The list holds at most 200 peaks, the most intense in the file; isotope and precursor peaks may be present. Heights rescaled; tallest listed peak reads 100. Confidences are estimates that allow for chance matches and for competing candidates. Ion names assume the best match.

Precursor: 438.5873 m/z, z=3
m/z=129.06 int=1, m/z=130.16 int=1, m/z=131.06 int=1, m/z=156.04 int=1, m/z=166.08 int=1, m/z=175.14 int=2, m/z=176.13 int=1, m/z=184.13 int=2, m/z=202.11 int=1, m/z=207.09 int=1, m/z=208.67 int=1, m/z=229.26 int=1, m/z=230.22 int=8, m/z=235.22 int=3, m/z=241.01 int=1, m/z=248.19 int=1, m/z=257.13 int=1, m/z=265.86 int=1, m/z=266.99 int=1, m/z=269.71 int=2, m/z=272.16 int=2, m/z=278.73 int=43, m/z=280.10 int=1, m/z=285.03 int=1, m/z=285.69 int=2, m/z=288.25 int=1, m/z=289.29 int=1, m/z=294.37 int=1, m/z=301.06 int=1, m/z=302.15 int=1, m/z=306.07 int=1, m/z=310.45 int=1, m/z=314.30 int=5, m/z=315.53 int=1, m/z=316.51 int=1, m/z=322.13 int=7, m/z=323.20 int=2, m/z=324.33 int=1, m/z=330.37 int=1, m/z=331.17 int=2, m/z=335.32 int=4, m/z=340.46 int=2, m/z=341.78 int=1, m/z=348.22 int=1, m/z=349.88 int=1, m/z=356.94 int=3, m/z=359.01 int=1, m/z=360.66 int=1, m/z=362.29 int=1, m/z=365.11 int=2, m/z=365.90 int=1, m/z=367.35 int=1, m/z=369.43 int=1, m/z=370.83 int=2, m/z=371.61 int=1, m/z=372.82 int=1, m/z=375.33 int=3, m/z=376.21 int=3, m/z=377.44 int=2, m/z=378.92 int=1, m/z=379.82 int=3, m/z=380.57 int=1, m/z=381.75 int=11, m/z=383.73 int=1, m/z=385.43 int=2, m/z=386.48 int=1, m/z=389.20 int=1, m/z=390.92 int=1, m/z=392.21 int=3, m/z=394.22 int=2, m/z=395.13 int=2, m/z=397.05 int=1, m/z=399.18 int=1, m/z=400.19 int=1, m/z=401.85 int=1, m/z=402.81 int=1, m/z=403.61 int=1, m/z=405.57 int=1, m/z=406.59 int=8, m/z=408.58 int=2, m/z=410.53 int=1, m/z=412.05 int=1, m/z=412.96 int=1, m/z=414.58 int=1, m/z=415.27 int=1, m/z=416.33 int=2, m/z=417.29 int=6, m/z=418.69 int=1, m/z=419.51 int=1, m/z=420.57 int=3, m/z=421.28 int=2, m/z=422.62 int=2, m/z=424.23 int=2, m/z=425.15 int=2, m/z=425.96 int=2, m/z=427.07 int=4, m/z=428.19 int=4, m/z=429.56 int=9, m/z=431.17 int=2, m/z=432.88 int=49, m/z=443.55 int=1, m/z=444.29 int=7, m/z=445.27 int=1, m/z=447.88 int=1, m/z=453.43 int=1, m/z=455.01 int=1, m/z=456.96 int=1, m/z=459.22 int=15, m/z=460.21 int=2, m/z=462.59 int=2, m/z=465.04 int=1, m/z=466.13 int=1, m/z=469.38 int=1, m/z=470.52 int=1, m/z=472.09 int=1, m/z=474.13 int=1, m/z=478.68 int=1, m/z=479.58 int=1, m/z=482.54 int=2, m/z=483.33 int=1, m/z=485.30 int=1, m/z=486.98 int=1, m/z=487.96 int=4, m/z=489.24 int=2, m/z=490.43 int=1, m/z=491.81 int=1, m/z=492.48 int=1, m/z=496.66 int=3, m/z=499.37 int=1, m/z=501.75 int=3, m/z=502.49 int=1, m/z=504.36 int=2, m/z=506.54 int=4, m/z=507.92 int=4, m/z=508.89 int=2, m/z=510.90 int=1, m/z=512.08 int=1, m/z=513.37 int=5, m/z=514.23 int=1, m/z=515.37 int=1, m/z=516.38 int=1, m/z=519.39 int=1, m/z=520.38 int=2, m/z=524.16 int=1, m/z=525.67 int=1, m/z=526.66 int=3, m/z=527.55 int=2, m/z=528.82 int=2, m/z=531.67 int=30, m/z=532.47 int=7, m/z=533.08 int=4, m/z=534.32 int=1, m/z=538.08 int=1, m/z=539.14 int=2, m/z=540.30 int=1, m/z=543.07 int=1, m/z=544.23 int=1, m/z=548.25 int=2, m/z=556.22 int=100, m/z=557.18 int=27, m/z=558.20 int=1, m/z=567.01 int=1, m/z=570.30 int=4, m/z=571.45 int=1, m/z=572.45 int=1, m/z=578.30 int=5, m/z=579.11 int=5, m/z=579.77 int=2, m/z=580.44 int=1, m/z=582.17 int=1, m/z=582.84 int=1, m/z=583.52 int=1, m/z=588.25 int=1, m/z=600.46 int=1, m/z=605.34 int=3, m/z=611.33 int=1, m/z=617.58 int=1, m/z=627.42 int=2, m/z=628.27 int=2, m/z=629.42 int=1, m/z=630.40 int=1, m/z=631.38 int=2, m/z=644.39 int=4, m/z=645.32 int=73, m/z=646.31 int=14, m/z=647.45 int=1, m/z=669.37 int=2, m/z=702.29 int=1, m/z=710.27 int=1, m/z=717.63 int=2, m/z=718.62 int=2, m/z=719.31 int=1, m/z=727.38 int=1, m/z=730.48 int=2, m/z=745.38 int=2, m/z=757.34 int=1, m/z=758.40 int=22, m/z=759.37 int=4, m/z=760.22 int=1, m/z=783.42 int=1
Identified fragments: y1 +R at 175.14; y2 +F at 322.13; y3 +H at 459.22; y4 +P at 556.22; y4++ at 278.73; y5 +L at 669.37; y6++ +N at 392.21; b2 +[TMT6plex]-TL at 444.29; b4 +SN at 645.32; b5 +L at 758.40; b8++ +PHF at 570.30; precursor-H2O+++ at 432.88; b2 13C at 445.27; y3 13C at 460.21; y4 13C at 557.18; b4 13C at 646.31; b5 13C at 759.37
Match: [TMT6plex]-TLSNLPHFR - 99%
Mods: a TMT 6/10/11-plex tag on the N-terminus
Chemical formula: C57[13C]4H97N16[15N]O15
Theoretical neutral mass: 1312.7455 Da
Mass error: -4.1 ppm
Bonds covered: 7 of 8
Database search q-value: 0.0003
Neutral mass: 1312.740 Da
Specificity: one end was not made by the enzyme
Residues whose order the peaks leave open: T1-L2

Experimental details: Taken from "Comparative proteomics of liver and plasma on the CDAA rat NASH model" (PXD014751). organism=Rattus norvegicus. Liver homogenised, or plasma depleted of six abundant proteins; SDS denaturation, TCEP/iodoacetamide, acetone precipitation, trypsin/LysC digest, TMT labelling, high-pH reversed-phase fractionation into 8 fractions; nanoLC C18 75 cm, Orbitrap Fusion Lumos SPS-MS3. Experimental condition: strain: Han Wistar (RjHan:WI); time: 12 weeks on diet; diet: CDAA and CSAA animals mixed in one TMT plex. The digesting enzyme was trypsin. Instrument = Orbitrap Fusion Lumos; fragmentation = CID. Fragment masses are of low resolution, good to about 0.5 m/z.